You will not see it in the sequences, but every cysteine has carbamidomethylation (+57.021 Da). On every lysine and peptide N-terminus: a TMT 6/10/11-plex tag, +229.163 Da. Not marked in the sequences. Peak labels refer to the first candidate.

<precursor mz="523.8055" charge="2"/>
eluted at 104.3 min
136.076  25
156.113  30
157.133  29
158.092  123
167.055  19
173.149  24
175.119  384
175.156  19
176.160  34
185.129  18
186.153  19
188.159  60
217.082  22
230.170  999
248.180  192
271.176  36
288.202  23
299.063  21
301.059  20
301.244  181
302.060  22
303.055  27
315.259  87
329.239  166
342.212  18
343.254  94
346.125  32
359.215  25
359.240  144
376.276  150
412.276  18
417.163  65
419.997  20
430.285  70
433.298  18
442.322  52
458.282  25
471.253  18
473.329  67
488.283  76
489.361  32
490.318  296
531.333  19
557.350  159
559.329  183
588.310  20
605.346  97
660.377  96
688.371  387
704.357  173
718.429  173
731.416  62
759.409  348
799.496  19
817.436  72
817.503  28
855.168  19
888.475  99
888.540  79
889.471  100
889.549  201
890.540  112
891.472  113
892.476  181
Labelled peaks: [(175.119, "y1 +R"), (288.202, "y2 +L"), (359.240, "y3 +A"), (488.283, "y4 +E"), (704.357, "y6 +SE"), (343.254, "b1 +I"), (430.285, "b2 +S"), (559.329, "b3 +E"), (688.371, "b4 +E"), (759.409, "b5 +A"), (158.092, "y1-NH3"), (271.176, "y2-NH3"), (342.212, "y3-NH3"), (471.253, "y4-NH3"), (412.276, "b2-H2O"), (315.259, "a1"), (531.333, "a3"), (660.377, "a4"), (731.416, "a5"), (346.125, "int SEE"), (417.163, "int SEEA"), (230.170, "whole tag")]
Peptide matches:
1) ISEEALR | 80%
2) LSEEAIR | 20%

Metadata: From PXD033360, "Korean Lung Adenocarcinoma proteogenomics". The sample derives from Homo sapiens. Experimental condition: material: lung tissue; clinical group: never-smoker lung adenocarcinoma without EGFR or ALK alteration; extract: tryptic peptides, high-pH reversed-phase fraction, global proteome; fraction: 4. The peptides result from digestion with trypsin. MS2 spectra: HCD, acquired on Q Exactive.